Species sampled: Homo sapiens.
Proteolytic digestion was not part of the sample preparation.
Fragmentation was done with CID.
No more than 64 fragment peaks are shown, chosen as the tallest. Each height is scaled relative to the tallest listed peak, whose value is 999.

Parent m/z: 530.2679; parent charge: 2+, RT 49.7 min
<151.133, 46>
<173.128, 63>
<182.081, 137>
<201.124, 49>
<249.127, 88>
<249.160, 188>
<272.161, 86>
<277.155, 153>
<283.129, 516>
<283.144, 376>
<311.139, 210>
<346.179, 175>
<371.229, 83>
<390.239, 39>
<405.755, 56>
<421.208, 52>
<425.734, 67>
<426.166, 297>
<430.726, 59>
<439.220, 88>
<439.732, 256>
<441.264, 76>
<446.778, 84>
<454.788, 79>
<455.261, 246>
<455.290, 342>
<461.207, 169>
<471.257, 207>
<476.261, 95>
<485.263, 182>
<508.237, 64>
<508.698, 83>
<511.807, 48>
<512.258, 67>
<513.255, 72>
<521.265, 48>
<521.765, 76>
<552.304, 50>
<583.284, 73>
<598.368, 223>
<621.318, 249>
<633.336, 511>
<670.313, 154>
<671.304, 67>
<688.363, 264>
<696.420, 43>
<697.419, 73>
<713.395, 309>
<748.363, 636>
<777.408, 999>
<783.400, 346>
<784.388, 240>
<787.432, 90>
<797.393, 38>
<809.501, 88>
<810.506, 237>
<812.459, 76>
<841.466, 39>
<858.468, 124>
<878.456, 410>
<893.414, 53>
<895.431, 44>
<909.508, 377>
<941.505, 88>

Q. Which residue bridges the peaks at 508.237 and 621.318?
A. Taking the difference yields 113.081, in agreement with leucine or isoleucine (L/I), residue mass 113.084.

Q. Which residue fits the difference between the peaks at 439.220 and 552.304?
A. Subtraction gives 113.084, which matches the residue mass of leucine or isoleucine (L/I) (113.084).

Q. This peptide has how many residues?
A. The peptide has 9 residues.

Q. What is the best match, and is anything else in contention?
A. GRYMIGVTY - confident, 99%

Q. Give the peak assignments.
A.
b7	777.408
y2	283.129
b8	878.456
b8²⁺	439.732
b5	621.318
y1	182.081
y4	439.220
int IGVT	371.229
b4	508.237
b8-H2O²⁺	430.726
y4-H2O	421.208
y5	552.304
prec-H2O²⁺	521.265
Probably co-isolated: SRLQIDPVM [z=2] - y2 249.127, y3 346.179, y4 461.207, b5 598.368, b6 713.395